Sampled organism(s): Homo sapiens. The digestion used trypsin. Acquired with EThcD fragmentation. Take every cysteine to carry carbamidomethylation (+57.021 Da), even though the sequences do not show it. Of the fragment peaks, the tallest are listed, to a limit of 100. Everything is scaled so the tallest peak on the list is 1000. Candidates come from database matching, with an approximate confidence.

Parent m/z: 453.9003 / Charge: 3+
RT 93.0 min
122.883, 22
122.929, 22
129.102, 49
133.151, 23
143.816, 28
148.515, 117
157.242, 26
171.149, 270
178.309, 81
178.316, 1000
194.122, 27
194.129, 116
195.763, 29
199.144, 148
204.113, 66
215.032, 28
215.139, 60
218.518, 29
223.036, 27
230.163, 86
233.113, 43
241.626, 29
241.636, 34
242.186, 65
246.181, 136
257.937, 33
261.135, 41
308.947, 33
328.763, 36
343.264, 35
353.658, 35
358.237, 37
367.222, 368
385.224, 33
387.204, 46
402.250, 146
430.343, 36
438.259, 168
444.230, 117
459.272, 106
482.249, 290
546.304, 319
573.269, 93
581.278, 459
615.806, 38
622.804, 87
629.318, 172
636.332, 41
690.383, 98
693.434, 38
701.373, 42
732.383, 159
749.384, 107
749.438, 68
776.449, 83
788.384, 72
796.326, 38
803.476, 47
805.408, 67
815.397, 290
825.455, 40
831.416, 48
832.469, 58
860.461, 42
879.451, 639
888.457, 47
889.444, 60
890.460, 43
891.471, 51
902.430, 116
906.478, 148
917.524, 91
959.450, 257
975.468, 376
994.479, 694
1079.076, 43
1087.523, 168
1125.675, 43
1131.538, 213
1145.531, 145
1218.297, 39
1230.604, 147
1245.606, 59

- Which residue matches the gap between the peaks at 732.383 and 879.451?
  The gap comes to 147.068. The residue that fits is phenylalanine (F), residue mass 147.068.

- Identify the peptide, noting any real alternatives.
  VVWGSWFDHVK [almost certain]

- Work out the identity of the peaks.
  246.181 y2, 831.416 y6, 975.468 y8, 581.278 y9++, 230.163 z2, 367.222 z3, 482.249 z4, 241.626 z4++, 629.318 z5, 815.397 z6, 902.430 z7, 959.450 z8, 1145.531 z9, 573.269 z9++, 622.804 z10++, 199.144 b2, 385.224 b3, 402.250 c3, 459.272 c4, 546.304 c5, 732.383 c6, 879.451 c7, 994.479 c8, 1131.538 c9, 1230.604 c10, 615.806 c10++, 129.102 y1-H2O, 1245.606 z10+H, 171.149 a2

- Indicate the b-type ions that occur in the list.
  b2 and b3.

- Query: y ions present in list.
  y2, y6, y8 and y9.

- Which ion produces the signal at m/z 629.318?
  At m/z 629.318: z5, corresponding to the last 5 residues (FDHVK), charge 1+.